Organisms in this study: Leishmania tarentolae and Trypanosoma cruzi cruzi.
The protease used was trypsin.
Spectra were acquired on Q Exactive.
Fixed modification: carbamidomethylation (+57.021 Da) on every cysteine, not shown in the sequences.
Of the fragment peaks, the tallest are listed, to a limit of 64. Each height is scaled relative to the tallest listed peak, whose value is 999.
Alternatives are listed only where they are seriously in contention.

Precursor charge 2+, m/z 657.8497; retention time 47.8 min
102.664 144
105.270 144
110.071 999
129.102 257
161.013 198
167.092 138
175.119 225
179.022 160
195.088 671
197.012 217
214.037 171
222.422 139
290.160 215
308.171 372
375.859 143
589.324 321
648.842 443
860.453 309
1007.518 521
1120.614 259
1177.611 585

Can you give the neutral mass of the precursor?
Taking the proton mass 1.00728 off the m/z and then multiplying by 2 gives 1313.685 Da.

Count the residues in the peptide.
11 amino acid residues.

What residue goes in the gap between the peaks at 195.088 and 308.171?
A gap of 113.083 fits leucine or isoleucine (L/I), residue mass 113.084.

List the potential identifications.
{"HGIFSNEKNIR": "99%"}

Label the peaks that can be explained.
110.071 is imm(H) | 167.092 is a2 | 175.119 is y1 | 195.088 is b2 | 290.160 is b3-H2O | 308.171 is b3 | 589.324 is y10++ | 648.842 is precursor-H2O++ | 860.453 is y7 | 1007.518 is y8 | 1120.614 is y9 | 1177.611 is y10

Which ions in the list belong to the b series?
b2 and b3.

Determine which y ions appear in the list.
y1, y7, y8, y9 and y10.

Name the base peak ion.
The ion observed at m/z 110.071 is imm(H). It represents the immonium ion of histidine.